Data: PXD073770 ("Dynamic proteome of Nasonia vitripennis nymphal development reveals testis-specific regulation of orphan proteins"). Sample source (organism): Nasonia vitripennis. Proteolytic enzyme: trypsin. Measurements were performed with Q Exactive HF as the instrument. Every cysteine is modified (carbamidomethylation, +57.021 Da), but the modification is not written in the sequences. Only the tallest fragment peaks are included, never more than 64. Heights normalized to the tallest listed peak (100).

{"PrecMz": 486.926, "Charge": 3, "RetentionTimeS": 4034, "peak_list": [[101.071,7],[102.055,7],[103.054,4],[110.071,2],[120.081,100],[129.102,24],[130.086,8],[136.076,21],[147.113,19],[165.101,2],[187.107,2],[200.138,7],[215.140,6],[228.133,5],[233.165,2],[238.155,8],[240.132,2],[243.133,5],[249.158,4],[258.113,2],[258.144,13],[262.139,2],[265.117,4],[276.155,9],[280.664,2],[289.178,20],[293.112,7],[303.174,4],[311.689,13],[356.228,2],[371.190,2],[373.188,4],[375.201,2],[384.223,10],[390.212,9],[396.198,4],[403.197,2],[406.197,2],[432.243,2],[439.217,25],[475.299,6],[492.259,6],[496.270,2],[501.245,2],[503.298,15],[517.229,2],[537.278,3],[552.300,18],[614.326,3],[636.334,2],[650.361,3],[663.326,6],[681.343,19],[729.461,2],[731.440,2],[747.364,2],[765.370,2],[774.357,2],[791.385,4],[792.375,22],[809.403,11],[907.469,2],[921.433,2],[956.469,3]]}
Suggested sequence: FKNIFQEIYEK
Estimated confidence: very strong, 99%
Elemental formula: C70H103N15O19; Calculated monoisotopic mass: 1457.7555 Da; Backbone bonds with an ion: 8 of 10; Source protein: Isocitrate dehydrogenase [NADP] (A0A7M7GAJ9); Location: 291-301; Precursor neutral mass: 1457.756 Da; Stretches of unproven order: F1-N3
Assigned peaks:
| m/z | ion |
|---|---|
| 101.071 | imm(Q) |
| 102.055 | imm(E) |
| 120.081 | imm(F) |
| 129.102 | y1-18 |
| 130.086 | y1-17 |
| 136.076 | imm(Y) |
| 147.113 | y1 |
| 200.138 | internal-NI-28 |
| 215.140 | internal-EI-28 |
| 228.133 | internal-NI |
| 243.133 | internal-EI |
| 258.144 | y2-18 |
| 265.117 | internal-YE-28 |
| 276.155 | y2 |
| 293.112 | internal-YE |
| 356.228 | internal-KNI |
| 371.190 | internal-QEI |
| 373.188 | b3-17 |
| 375.201 | internal-NIF |
| 390.212 | b3 |
| 396.198 | y6-18^2 |
| 406.197 | internal-EIY |
| 439.217 | y3 |
| 475.299 | a4 |
| 503.298 | b4 |
| 552.300 | y4 |
| 650.361 | b5 |
| 663.326 | y5-18 |
| 681.343 | y5 |
| 791.385 | y6-18 |
| 792.375 | y6-17 |
| 809.403 | y6 |
| 907.469 | b7 |
| 956.469 | y7 |